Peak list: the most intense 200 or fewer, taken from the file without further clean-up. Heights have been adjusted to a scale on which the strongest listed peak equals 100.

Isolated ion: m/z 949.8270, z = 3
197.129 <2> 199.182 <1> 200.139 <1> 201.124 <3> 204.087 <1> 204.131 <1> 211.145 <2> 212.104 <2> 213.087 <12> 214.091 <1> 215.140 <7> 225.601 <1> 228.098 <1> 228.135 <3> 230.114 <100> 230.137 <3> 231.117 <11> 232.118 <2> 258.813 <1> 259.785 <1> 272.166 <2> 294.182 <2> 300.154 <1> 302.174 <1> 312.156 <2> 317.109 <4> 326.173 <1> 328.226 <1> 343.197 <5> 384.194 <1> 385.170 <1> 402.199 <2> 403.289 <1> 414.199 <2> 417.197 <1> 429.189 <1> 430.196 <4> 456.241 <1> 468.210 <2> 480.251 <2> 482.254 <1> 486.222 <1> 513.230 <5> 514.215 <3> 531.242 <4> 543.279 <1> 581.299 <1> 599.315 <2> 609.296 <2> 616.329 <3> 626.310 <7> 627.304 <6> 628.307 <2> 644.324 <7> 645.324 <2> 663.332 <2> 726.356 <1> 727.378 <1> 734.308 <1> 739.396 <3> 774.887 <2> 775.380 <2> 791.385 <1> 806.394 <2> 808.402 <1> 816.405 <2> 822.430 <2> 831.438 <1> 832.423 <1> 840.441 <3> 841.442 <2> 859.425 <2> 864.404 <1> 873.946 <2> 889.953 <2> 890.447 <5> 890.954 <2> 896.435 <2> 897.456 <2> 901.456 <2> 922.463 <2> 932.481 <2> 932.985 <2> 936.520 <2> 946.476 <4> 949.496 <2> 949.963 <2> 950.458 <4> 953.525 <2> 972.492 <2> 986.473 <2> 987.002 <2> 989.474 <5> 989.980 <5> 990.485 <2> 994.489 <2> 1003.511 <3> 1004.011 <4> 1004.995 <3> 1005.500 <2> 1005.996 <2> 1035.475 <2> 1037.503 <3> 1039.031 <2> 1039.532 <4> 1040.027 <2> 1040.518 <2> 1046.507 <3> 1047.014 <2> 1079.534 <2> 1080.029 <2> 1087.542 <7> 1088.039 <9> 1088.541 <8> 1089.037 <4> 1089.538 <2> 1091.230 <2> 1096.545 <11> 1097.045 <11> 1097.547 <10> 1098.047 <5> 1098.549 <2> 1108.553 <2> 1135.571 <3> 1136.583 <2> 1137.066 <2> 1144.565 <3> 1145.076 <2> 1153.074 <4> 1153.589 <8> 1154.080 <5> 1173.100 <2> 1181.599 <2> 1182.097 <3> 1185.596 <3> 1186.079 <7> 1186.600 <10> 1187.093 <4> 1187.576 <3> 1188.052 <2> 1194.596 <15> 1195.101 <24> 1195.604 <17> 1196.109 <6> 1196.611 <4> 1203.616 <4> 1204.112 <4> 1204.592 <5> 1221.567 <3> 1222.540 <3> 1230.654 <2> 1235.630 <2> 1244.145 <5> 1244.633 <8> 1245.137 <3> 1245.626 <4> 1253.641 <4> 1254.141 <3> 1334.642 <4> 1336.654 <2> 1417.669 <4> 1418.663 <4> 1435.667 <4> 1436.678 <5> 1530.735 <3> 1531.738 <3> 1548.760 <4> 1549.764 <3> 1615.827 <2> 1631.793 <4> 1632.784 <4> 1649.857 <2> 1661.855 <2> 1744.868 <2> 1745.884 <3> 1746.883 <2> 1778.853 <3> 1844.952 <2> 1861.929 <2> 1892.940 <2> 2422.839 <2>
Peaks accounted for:
ion	m/z
y2	230.114
b23-H2O 2+ 13C	1195.101
b23-H2O 2+ 13C2	1195.604
b23-H2O 2+	1194.596
y2-NH3	213.087
b21 2+ 13C	1097.045
y2 13C	231.117
b21 2+	1096.545
b21 2+ 13C2	1097.547
b21-H2O 2+ 13C	1088.039
b21-H2O 2+ 13C2	1088.541
b2	215.140
b21-H2O 2+	1087.542
b6-H2O	626.310
b6	644.324
b6-NH3	627.304
b23-H2O 2+ 13C3	1196.109
b21 2+ 13C3	1098.047
y3	343.197
b24-H2O 2+	1244.145
b5-H2O	513.230
b21-H2O 2+ 13C3	1089.037
b18 2+	946.476
b23 2+ 13C	1204.112
b20 2+ 13C	1039.532
b5	531.242
b22 2+	1153.074
internal LSDN	430.196
b19 2+ 13C	1004.011
b23 2+	1203.616
internal SDN	317.109
a6	616.329
b7-H2O	739.396
b22-NH3 2+	1144.565
b19 2+	1003.511
b8-H2O	840.441
internal LS	201.124
b17	1778.853
internal NI	228.135
b5-NH3	514.215
y20-NH3 2+	1037.503
b9-H2O	953.525
b16	1615.827
b6-NH3 13C	628.307
b22-NH3 2+ 13C	1145.076
b8-H2O 13C	841.442
b17 2+	889.953
y19-NH3 2+	987.002
b20 2+ 13C2	1040.027
b20 2+	1039.031
b2-H2O	197.129
b6 13C	645.324
y17-H2O 2+	901.456
internal LNAD	414.199
b19-H2O 2+	994.489
y2 13C2	232.118
internal IP	211.145
y2-H2O	212.104
internal HGAY	429.189
y3-NH3	326.173
b16 2+	808.402
y2-NH3 13C	214.091
internal NI-CO	200.139
internal ADL	300.154
b4	417.197
b3	302.174
internal ILT	328.226
Peptide: TLSDNILTLGNAHHGAYLNADLTVIPN
Est. probability: 0.99
Modified residues: none
Molecular formula: C125H199N35O41
Precursor mass error: +1.0 ppm
Bonds covered: 15 of 26
Order not fixed by the main ion series: T1-L2, L7-A16, P26-N27

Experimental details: The protease here was trypsin. Fragmentation | HCD.